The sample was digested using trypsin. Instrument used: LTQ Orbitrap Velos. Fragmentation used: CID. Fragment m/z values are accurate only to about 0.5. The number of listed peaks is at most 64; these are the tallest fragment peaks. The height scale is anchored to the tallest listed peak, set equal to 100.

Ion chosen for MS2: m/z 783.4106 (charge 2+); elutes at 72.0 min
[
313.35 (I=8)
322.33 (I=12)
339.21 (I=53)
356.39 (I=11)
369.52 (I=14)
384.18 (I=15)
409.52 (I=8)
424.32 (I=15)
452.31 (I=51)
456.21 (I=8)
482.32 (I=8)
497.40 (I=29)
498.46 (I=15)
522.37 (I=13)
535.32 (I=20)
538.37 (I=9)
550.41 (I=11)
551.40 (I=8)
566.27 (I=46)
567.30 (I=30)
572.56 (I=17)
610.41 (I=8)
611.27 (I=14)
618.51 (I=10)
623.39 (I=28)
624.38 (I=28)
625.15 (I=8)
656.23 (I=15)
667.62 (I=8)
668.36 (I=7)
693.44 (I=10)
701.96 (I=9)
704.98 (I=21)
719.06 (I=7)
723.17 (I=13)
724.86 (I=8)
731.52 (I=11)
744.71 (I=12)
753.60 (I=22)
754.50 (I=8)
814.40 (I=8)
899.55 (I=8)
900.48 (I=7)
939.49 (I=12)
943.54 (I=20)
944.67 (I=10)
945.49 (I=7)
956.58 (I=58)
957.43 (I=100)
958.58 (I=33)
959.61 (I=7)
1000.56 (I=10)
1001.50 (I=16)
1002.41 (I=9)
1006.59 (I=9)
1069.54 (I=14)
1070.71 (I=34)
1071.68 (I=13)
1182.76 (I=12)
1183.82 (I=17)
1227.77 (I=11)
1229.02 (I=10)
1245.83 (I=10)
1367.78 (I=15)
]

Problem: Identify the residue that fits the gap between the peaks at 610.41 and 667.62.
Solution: The match is glycine (G): gap 57.21, residue mass 57.02.

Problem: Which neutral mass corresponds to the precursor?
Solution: 1564.807 Da, where the mass equals 2 times (m/z − 1.00728).

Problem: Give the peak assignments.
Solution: 322.33 y(2) +FR; 566.27 y(4) +PF; 623.39 y(5) +G; 899.55 y(7) +M[Oxidation]E; 956.58 y(8) +G; 1069.54 y(9) +L; 535.32 y(9) 2+; 1182.76 y(10) +L; 384.18 b(4); 497.40 b(5) +L; 610.41 b(6) +L; 667.62 b(7) +G; 814.40 b(8) +M[Oxidation]; 943.54 b(9) +E; 1000.56 b(10) +G; 452.31 y(3)-NH3; 939.49 y(8)-NH3; 1227.77 b(12)-NH3; 356.39 a(4); 944.67 b(9) isotope

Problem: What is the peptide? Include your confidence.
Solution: AQALLLGM[Oxidation]EGPFFR (near certain, 99%)

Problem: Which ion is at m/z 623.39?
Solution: Ion: y(5). m/z: 623.39. Corresponds to the last 5 residues (GPFFR), charge 1+.